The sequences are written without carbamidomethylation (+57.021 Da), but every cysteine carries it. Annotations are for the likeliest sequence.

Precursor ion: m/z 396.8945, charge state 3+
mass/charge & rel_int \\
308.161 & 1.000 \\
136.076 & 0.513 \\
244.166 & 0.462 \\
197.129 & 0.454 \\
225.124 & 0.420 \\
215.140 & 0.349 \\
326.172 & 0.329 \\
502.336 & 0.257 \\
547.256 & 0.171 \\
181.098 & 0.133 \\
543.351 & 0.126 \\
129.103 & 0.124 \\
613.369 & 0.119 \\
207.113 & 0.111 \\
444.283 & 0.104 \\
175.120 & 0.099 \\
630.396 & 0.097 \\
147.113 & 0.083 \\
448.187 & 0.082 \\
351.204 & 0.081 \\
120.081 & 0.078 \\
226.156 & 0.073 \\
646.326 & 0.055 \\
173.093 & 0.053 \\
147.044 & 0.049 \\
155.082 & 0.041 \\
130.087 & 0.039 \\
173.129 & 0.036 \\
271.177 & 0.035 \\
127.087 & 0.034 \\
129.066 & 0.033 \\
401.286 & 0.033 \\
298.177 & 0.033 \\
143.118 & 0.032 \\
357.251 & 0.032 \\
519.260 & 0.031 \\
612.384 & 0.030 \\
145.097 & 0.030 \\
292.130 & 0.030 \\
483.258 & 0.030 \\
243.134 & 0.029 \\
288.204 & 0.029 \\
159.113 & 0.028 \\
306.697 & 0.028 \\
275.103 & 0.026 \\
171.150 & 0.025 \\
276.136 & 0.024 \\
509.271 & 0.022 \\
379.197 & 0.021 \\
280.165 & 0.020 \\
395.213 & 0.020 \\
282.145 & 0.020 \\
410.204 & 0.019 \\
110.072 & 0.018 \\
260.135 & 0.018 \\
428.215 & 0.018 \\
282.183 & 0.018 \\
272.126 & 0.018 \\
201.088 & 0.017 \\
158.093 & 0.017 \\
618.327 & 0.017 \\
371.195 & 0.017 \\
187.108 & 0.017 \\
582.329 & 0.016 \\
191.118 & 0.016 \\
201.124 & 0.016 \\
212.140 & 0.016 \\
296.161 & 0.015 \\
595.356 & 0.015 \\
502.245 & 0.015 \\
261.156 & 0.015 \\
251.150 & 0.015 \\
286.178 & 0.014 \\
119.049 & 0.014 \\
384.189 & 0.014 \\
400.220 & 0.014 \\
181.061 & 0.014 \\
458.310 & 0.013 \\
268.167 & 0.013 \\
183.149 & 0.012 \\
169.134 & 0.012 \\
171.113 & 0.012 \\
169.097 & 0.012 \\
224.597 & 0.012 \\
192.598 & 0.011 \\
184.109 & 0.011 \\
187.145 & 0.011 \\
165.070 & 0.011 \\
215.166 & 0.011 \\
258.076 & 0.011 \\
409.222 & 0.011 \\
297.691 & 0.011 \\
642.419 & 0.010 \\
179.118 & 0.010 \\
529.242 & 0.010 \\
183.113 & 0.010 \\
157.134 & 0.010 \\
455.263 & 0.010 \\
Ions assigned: 147.113: y1+ | 244.166: y2+ | 357.251: y3+ | 444.283: y4+ | 543.351: y5+ | 642.419: y6+ | 286.178: y8+++ | 276.136: b2+ | 448.187: b4+ | 224.597: b4++ | 547.256: b5+ | 646.326: b6+ | 129.103: y1-H2O+ | 130.087: y1-NH3+ | 226.156: y2-H2O+ | 212.140: b2-CH4SO+ | 384.189: b4-CH4SO+ | 483.258: b5-CH4SO+ | 529.242: b5-H2O+ | 582.329: b6-CH4SO+ | 519.260: a5+ | 618.327: a6+
Best match: M(+15.99)KGDVVVSLPK
Certainty: high, 99%
Other candidates: none
Chemical formula: C52H93N13O16S; Precursor mass error: +2.8 ppm; Explained intensity: 23%; Backbone bonds with an ion: 9 of 10; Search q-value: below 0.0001; From protein: Neuroblast differentiation-associated protein AHNAK (AHNAK, Q09666); Organism: Homo sapiens; Order not shown by the fragments: M1-K2

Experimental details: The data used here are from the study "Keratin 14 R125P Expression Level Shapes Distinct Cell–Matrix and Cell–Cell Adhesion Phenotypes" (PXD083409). The origin of the sample is Homo sapiens. Sample conditions: material: integrin adhesion complexes from keratinocytes; time: 72 h culture; extract: DTBP-crosslinked integrin adhesion complex isolation, in-gel trypsin digestion. The sample was digested using trypsin. Instrument used: Q Exactive HF.